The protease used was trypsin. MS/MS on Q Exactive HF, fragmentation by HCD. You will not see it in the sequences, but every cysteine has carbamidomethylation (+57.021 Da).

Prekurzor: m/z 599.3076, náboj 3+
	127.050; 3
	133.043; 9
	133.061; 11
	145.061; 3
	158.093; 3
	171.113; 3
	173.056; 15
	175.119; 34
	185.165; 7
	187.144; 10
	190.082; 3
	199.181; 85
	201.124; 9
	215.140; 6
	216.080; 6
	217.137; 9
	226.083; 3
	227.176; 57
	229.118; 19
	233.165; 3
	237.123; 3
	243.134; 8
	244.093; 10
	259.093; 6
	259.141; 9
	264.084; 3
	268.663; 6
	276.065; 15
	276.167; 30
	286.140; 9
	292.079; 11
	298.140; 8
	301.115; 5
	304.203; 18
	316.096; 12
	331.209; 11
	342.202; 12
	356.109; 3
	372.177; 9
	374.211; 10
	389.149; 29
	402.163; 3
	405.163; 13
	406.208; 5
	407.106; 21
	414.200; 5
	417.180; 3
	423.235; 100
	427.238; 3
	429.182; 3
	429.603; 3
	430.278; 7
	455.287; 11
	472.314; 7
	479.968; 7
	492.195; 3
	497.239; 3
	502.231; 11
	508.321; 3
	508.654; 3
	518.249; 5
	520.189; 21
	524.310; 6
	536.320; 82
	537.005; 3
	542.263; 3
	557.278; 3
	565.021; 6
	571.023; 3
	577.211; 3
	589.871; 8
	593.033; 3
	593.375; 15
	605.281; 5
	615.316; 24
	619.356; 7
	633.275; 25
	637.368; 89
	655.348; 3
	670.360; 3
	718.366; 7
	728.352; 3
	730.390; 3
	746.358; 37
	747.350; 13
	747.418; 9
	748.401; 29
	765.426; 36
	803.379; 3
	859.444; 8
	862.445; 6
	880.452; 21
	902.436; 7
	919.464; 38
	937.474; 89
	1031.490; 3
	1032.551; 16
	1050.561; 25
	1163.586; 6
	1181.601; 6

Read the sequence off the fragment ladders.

Since the precursor at m/z 599.3076 has charge 3+, its neutral mass is 1794.901 Da.

y ladder from the C-terminus, baseline water + proton = 19.018:
y1 175.119: +156.101 = R
y2 276.167: +101.048 = T
y3 423.235: +147.068 = F
y4 536.320: +113.085 = L/I
y5 637.368: +101.048 = T
y6 765.426: +128.058 = Q
y7 880.452: +115.026 = D
y8 937.474: +57.022 = G
y9 1050.561: +113.087 = L/I
y10 1181.601: +131.040 = M
Last y -> MH+ (whole peptide): 614.31 = unidentified residues

b series | from N-terminus | start H+ (1.007):
b2 227.176: +226.169 = tentatively L/I + L/I
b4 455.287: +228.111 = possibly D + L/I, or E + V, or M + P
b5 615.316: +160.029 = C(+57.02)
b6 746.358: +131.042 = M
b7 859.444: +113.086 = L/I
b9 1031.490: +172.046 = possibly D + G

Together the steps give [226.169][228.111]CMLGDQTLFTR, with each open stretch written as its mass. Read L as L or I.

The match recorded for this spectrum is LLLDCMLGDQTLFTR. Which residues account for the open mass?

226.169: LL, 226.168 by calculation
228.111: LD, 228.111 by calculation
Its calculated mass is 1794.901 Da, and the precursor gives 1794.901.

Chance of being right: 99%
Annotation:
m/z 133.043: imm(C(cam))
m/z 145.061: internal-GD-CO
m/z 158.093: y1-NH3+
m/z 171.113: internal-LG
m/z 173.056: internal-GD
m/z 175.119: y1+
m/z 187.144: internal-TL-CO
m/z 199.181: a2+
m/z 201.124: internal-LD-CO
m/z 215.140: internal-TL
m/z 227.176: b2+
m/z 229.118: internal-LD
m/z 244.093: internal-DQ
m/z 259.141: y2-NH3+
m/z 264.084: internal-CM-CO
m/z 268.663: y4++
m/z 276.065: internal-DC
m/z 276.167: y2+
m/z 286.140: internal-LGD
m/z 292.079: internal-CM
m/z 301.115: internal-GDQ
m/z 342.202: internal-LLD
m/z 374.211: y6-H2O++
m/z 389.149: internal-LDC
m/z 402.163: internal-GDQT
m/z 405.163: internal-CML
m/z 406.208: y3-NH3+
m/z 407.106: internal-DCM
m/z 414.200: internal-LGDQ
m/z 417.180: internal-MLGD
m/z 423.235: y3+
m/z 455.287: b4+
m/z 502.231: internal-LLDC
m/z 520.189: internal-LDCM
m/z 536.320: y4+
m/z 615.316: b5+
m/z 619.356: y5-H2O+
m/z 637.368: y5+
m/z 718.366: a6+
m/z 728.352: b6-H2O+
m/z 746.358: b6+
m/z 747.418: y6-H2O+
m/z 748.401: y6-NH3+
m/z 765.426: y6+
m/z 859.444: b7+
m/z 862.445: y7-H2O+
m/z 880.452: y7+
m/z 919.464: y8-H2O+
m/z 937.474: y8+
m/z 1031.490: b9+
m/z 1032.551: y9-H2O+
m/z 1050.561: y9+
m/z 1163.586: y10-H2O+
m/z 1181.601: y10+